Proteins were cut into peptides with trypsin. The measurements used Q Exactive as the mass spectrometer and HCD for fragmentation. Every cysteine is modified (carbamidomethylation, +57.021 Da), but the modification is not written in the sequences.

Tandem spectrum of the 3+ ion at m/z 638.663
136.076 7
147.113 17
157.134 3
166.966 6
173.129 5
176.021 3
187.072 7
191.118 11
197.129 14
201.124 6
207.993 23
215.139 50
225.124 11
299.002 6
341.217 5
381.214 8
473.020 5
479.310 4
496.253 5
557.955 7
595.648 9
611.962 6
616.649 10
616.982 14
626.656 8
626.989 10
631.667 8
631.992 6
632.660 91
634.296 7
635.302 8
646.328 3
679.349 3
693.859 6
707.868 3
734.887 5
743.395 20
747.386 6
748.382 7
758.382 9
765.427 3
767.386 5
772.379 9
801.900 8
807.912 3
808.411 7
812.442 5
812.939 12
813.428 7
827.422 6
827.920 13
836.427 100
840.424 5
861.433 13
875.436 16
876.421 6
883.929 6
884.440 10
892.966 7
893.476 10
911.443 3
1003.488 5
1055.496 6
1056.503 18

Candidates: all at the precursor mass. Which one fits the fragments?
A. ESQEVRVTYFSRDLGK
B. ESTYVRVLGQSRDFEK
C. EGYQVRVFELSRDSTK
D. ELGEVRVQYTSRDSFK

D = ELGEVRVQYTSRDSFK. Ion types: b and y; matched: 3 for A, 3 for B, 4 for C and 11 for D.

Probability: 99%
Matched peaks: 147.113 is y(1), 381.214 is y(3), 840.424 is y(7), 1003.488 is y(8), 693.859 is y(11)²⁺, 743.395 is y(12)²⁺, 807.912 is y(13)²⁺, 836.427 is y(14)²⁺, 557.955 is y(14)³⁺, 892.966 is y(15)²⁺, 595.648 is y(15)³⁺, 767.386 is b(13)²⁺, 884.440 is b(15)²⁺, 734.887 is y(12)-NH3²⁺, 827.422 is y(14)-H2O²⁺, 827.920 is y(14)-NH3²⁺, 225.124 is b(2)-H2O, 765.427 is b(7)-H2O, 758.382 is b(13)-H2O²⁺, 801.900 is b(14)-H2O²⁺, 875.436 is b(15)-H2O²⁺, 215.139 is a(2), 632.660 is prec-H2O³⁺, 187.072 is internal-GE, 136.076 is immonium Y, 893.476 is y(15)²⁺ isotope